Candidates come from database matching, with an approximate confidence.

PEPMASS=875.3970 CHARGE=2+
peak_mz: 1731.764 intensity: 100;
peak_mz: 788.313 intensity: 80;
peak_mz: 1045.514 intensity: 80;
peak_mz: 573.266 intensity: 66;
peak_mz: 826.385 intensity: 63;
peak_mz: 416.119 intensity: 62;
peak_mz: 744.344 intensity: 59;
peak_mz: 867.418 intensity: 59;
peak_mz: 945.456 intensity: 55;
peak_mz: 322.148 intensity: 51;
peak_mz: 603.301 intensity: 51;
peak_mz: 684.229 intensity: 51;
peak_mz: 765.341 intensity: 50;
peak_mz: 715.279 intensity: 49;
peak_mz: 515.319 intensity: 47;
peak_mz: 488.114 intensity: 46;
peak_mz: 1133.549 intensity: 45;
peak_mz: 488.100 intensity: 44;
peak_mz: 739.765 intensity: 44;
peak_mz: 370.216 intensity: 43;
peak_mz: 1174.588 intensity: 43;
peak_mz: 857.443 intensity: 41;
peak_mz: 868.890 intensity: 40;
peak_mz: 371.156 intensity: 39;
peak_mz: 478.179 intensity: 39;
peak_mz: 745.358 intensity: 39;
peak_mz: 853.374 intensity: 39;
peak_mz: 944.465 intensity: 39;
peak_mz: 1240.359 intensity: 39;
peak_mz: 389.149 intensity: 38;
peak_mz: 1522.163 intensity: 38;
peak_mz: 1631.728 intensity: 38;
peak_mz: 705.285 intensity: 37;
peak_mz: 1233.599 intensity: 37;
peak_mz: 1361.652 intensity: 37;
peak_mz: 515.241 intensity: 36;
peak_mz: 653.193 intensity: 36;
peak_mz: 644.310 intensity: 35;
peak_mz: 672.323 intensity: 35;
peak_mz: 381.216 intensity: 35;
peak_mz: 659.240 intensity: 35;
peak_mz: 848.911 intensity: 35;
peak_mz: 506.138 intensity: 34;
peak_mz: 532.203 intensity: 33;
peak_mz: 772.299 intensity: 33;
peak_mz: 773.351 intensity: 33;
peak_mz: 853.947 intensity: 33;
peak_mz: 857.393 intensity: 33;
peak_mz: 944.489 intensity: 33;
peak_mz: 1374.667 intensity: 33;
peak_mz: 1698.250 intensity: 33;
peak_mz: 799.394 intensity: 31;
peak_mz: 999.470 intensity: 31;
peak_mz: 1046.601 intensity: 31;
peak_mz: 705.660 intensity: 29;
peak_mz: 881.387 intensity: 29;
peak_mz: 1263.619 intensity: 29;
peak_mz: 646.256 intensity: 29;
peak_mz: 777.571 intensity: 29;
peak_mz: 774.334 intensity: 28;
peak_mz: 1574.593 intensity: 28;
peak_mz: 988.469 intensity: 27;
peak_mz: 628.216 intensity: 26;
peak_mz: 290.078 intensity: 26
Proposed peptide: VC(cam)ESTQTSITDFAYK - very likely
Calculated mass: 1748.7927 Da; Share of listed intensity explained: 18%; Protein: NTR domain-containing protein (LOC116065087, A0A8D0A7E9); Residues: 1447-1461; Measured neutral mass: 1748.779 Da; Residues the ladder does not order: V1-E3, S4-Q6, T10-F12, A13-K15
Ions assigned:
peak_mz: 1731.764 intensity: 100 id: unassigned;
peak_mz: 788.313 intensity: 80 id: b7-H2O;
peak_mz: 1045.514 intensity: 80 id: y9;
peak_mz: 573.266 intensity: 66 id: unassigned;
peak_mz: 826.385 intensity: 63 id: unassigned;
peak_mz: 416.119 intensity: 62 id: unassigned;
peak_mz: 744.344 intensity: 59 id: y6;
peak_mz: 867.418 intensity: 59 id: unassigned;
peak_mz: 945.456 intensity: 55 id: unassigned;
peak_mz: 322.148 intensity: 51 id: unassigned;
peak_mz: 603.301 intensity: 51 id: unassigned;
peak_mz: 684.229 intensity: 51 id: unassigned;
peak_mz: 765.341 intensity: 50 id: unassigned;
peak_mz: 715.279 intensity: 49 id: unassigned;
peak_mz: 515.319 intensity: 47 id: unassigned;
peak_mz: 488.114 intensity: 46 id: unassigned;
peak_mz: 1133.549 intensity: 45 id: unassigned;
peak_mz: 488.100 intensity: 44 id: unassigned;
peak_mz: 739.765 intensity: 44 id: unassigned;
peak_mz: 370.216 intensity: 43 id: unassigned;
peak_mz: 1174.588 intensity: 43 id: unassigned;
peak_mz: 857.443 intensity: 41 id: y7;
peak_mz: 868.890 intensity: 40 id: unassigned;
peak_mz: 371.156 intensity: 39 id: unassigned;
peak_mz: 478.179 intensity: 39 id: unassigned;
peak_mz: 745.358 intensity: 39 id: unassigned;
peak_mz: 853.374 intensity: 39 id: unassigned;
peak_mz: 944.465 intensity: 39 id: y8;
peak_mz: 1240.359 intensity: 39 id: unassigned;
peak_mz: 389.149 intensity: 38 id: b3;
peak_mz: 1522.163 intensity: 38 id: unassigned;
peak_mz: 1631.728 intensity: 38 id: unassigned;
peak_mz: 705.285 intensity: 37 id: b6;
peak_mz: 1233.599 intensity: 37 id: unassigned;
peak_mz: 1361.652 intensity: 37 id: y12;
peak_mz: 515.241 intensity: 36 id: unassigned;
peak_mz: 653.193 intensity: 36 id: unassigned;
peak_mz: 644.310 intensity: 35 id: unassigned;
peak_mz: 672.323 intensity: 35 id: y12-H2O²⁺;
peak_mz: 381.216 intensity: 35 id: y3;
peak_mz: 659.240 intensity: 35 id: unassigned;
peak_mz: 848.911 intensity: 35 id: unassigned;
peak_mz: 506.138 intensity: 34 id: unassigned;
peak_mz: 532.203 intensity: 33 id: unassigned;
peak_mz: 772.299 intensity: 33 id: unassigned;
peak_mz: 773.351 intensity: 33 id: unassigned;
peak_mz: 853.947 intensity: 33 id: unassigned;
peak_mz: 857.393 intensity: 33 id: unassigned;
peak_mz: 944.489 intensity: 33 id: unassigned;
peak_mz: 1374.667 intensity: 33 id: unassigned;
peak_mz: 1698.250 intensity: 33 id: unassigned;
peak_mz: 799.394 intensity: 31 id: unassigned;
peak_mz: 999.470 intensity: 31 id: unassigned;
peak_mz: 1046.601 intensity: 31 id: unassigned;
peak_mz: 705.660 intensity: 29 id: unassigned;
peak_mz: 881.387 intensity: 29 id: unassigned;
peak_mz: 1263.619 intensity: 29 id: unassigned;
peak_mz: 646.256 intensity: 29 id: unassigned;
peak_mz: 777.571 intensity: 29 id: unassigned;
peak_mz: 774.334 intensity: 28 id: unassigned;
peak_mz: 1574.593 intensity: 28 id: unassigned;
peak_mz: 988.469 intensity: 27 id: unassigned;
peak_mz: 628.216 intensity: 26 id: unassigned;
peak_mz: 290.078 intensity: 26 id: unassigned

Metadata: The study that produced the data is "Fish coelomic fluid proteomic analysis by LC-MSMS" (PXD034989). Proteolysis was carried out with trypsin. Run on timsTOF Pro.